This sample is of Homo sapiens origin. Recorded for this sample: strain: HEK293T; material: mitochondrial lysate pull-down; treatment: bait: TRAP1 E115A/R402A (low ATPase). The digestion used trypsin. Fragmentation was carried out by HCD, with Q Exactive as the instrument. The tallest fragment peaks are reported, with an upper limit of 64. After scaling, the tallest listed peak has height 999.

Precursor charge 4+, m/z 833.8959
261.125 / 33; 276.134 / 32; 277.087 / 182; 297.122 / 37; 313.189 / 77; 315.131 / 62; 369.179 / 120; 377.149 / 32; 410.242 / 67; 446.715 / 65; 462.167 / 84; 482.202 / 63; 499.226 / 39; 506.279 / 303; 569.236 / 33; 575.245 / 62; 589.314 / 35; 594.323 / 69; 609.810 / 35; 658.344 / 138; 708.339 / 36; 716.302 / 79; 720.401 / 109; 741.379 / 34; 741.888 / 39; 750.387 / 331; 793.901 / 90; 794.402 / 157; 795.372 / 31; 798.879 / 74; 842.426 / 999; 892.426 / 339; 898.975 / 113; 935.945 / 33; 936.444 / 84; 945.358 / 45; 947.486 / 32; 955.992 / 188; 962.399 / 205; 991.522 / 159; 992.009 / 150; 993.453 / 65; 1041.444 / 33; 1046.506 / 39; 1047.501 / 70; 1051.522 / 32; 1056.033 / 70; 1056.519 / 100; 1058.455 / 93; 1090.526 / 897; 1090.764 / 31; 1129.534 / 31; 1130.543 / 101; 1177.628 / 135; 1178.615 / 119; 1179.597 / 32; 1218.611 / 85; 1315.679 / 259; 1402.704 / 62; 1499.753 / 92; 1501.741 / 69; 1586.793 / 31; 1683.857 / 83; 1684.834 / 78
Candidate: NVGNNSFNDIM[+15.9949]EANLPSPSPKPTPSSDMTVR (confidence 99%)
Molecular formula: C139H222N40O51S2 | Precursor mass error: +2.9 ppm | Cleavages seen: 19 of 30 | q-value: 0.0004 | Protein: Arf-GAP with SH3 domain, ANK repeat and PH domain-containing protein 1 (ASAP1, Q9ULH1)
Marked peaks:
y4	506.279
y6	708.339
y7	795.372
y8	892.426
y8 2+	446.715
y9	993.453
y10	1090.526
y11	1218.611
y11 2+	609.810
y12	1315.679
y12 2+	658.344
y13	1402.704
y14	1499.753
y14 2+	750.387
y15	1586.793
y15 2+	793.901
y16	1683.857
y16 2+	842.426
y17 2+	898.975
y18 2+	955.992
y19 2+	991.522
y20 2+	1056.033
y21 2+	1129.534
b5	499.226
b9	962.399
y14-H2O 2+	741.379
y18-NH3 2+	947.486
y20-NH3 2+	1047.501
b5-NH3	482.202
b6-NH3	569.236
b7-NH3	716.302
b9-NH3	945.358
b10-NH3	1058.455
internal-M[+15.9949]E	277.087
internal-EAN-H2O	297.122
internal-SPK	313.189
internal-EAN	315.131
internal-PSPS	369.179
internal-FND	377.149
internal-PSPK	410.242
internal-M[+15.9949]EAN	462.167
y14-H2O 2+ 13C	741.888
y15 2+ 13C	794.402